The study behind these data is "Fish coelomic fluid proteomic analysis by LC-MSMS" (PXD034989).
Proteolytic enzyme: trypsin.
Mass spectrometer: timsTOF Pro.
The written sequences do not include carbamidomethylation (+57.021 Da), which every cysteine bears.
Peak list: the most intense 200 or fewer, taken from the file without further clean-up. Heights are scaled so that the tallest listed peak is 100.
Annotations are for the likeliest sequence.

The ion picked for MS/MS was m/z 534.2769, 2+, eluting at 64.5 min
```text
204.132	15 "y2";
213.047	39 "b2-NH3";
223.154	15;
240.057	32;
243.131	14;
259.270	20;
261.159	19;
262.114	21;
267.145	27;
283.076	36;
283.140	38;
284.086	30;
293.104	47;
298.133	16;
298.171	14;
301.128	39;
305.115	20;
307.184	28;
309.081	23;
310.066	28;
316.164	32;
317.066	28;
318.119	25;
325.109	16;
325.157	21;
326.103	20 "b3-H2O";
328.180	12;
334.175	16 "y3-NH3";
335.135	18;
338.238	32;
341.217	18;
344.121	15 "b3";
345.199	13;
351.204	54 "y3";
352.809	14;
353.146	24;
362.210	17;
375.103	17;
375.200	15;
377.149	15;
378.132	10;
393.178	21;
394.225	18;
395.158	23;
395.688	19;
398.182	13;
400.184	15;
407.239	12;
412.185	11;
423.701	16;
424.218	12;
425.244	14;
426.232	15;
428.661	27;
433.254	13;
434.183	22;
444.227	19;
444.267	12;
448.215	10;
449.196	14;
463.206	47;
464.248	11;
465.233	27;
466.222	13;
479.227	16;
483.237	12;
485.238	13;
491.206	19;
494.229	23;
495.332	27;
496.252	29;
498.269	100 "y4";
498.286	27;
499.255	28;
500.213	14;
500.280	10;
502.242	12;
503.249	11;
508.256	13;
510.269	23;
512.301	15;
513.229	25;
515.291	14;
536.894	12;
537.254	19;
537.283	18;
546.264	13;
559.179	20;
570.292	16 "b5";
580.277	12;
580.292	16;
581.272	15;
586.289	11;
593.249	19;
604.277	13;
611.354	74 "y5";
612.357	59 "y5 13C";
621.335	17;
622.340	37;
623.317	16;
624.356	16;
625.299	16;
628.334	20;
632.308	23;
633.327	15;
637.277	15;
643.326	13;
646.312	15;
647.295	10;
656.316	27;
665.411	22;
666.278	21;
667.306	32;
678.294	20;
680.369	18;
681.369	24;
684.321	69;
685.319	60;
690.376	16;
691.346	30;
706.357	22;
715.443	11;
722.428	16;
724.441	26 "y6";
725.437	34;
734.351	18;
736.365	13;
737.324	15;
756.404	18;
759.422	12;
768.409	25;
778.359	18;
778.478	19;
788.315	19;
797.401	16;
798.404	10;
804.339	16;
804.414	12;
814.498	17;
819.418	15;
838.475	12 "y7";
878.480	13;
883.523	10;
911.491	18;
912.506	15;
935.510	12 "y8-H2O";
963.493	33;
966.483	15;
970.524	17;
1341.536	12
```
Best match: NDNILFFGK (0.98)
Mods: none; Mass error: -5.1 ppm; Share of listed intensity explained: 14%; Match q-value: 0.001